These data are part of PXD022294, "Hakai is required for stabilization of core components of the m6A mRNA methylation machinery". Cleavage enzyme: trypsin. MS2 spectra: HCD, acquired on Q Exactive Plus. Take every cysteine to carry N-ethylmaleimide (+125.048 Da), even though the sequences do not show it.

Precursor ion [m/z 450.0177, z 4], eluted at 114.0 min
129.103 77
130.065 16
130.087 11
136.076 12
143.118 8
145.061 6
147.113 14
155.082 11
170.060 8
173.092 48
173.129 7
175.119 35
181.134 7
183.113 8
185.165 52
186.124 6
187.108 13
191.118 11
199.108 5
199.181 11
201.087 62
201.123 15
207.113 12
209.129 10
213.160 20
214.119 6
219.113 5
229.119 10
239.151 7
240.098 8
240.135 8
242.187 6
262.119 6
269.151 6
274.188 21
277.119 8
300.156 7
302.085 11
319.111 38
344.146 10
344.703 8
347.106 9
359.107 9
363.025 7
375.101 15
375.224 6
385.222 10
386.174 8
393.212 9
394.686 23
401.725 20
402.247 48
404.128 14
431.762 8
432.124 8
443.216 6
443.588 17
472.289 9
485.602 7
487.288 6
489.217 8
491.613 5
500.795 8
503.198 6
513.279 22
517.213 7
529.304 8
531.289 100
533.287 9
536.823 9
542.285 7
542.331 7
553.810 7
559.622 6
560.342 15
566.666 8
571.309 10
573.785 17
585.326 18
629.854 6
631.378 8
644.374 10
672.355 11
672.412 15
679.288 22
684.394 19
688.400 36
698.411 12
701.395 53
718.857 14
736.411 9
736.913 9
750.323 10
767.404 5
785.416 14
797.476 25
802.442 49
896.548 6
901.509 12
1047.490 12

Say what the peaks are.
147.113 is y1 | 375.224 is y3 | 560.342 is y5 | 631.378 is y6 | 688.400 is y7 | 344.703 is y7^2 | 802.442 is y8 | 401.725 is y8^2 | 901.509 is y9 | 500.795 is y10^2 | 736.411 is y14^2 | 566.666 is y16^3 | 213.160 is b2 | 797.476 is b7 | 896.548 is b8 | 129.103 is y1-H2O | 130.087 is y1-NH3 | 542.331 is y5-H2O | 785.416 is y8-NH3 | 393.212 is y8-NH3^2 | 185.165 is a2 | 344.146 is int(DID) | 443.216 is int(DIDV) | 736.913 is y14^2 isotope

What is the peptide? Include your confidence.
VLLKDIDVVNGAGKVEK
P(correct): 98%

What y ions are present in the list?
y1, y3, y5, y6, y7, y8, y9, y10, y14 and y16.